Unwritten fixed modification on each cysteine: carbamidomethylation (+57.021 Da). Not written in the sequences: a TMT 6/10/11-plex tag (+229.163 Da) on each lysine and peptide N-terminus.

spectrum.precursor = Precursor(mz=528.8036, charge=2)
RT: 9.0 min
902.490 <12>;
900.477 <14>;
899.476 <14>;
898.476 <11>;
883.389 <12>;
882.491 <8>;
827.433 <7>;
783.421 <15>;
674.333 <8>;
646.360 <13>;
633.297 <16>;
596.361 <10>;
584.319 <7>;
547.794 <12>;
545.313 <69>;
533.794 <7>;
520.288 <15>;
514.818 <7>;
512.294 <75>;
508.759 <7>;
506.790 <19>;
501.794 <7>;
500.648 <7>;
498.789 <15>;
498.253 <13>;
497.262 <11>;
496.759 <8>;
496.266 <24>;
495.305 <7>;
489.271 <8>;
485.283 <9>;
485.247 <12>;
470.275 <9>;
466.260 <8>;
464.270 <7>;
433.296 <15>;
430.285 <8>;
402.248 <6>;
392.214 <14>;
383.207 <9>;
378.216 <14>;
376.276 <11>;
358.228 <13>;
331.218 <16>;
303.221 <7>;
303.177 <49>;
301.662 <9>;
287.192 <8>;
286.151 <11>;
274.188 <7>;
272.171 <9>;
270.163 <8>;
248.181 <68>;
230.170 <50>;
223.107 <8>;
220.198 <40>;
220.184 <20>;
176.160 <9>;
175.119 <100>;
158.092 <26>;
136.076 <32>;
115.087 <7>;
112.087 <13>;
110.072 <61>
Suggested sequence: TVDTHVR 95%
Formula: C42[13C]4H78N13[15N]O14
Theoretical neutral mass: 1055.5926 Da
Precursor error: -0.0 ppm
Protein's organism: Oceanidesulfovibrio marinus
Observed mass: 1055.593 Da
Order not fixed by the main ion series: none
Identified fragments: y1+ = 175.119, y4+ = 512.294, b3+ = 545.313, immonium H = 110.072, cleaved tag = 230.170, y1-NH3+ = 158.092, b1+ = 331.218, prec-NH3++ = 520.288, b5+ = 783.421, b5++ = 392.214, b4+ = 646.360, immonium R-NH3 = 112.087, b5-H2O++ = 383.207, b2+ = 430.285, b6+ = 882.491, y2+ = 274.188, a1+ = 303.221

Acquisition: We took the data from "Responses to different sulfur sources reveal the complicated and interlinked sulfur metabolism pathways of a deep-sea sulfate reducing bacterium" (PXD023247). Material from Oceanidesulfovibrio marinus was analysed. Experimental condition: run type: fraction series; strain: CS1; material: cells. Enzyme: trypsin. Instrument: Q Exactive Plus (fragmentation by HCD).